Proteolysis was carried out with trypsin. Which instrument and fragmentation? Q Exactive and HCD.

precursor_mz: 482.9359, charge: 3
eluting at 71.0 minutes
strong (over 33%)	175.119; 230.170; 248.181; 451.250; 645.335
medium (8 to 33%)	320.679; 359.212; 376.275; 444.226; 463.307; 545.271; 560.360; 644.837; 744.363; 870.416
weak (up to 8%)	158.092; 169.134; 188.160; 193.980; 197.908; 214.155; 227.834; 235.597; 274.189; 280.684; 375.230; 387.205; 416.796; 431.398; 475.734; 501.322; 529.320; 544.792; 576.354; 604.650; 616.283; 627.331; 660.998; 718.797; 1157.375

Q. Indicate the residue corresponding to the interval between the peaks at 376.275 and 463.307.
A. The distance between the peaks is 87.032, which fits the residue mass of serine (S), 87.032.

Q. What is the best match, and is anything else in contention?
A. (tmt)-EERENPSK(tmt)
Confidence: 98%

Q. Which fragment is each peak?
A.
376.275,y1 +K(tmt)
463.307,y2 +S
560.360,y3 +P
280.684,y3(2+)
544.792,y7(2+)
359.212,b1 +(tmt)-E
387.205,b4(2+) +ERE
444.226,b5(2+) +N
627.331,b3-17
870.416,b5-17
230.170,intact tag

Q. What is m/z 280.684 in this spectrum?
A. That peak, m/z 280.684, is y3(2+): the last 3 residues (PSK), charge 2+.

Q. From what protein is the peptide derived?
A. CTD small phosphatase-like protein 2 (CTDSPL2, Q05D32), residues 63 to 70.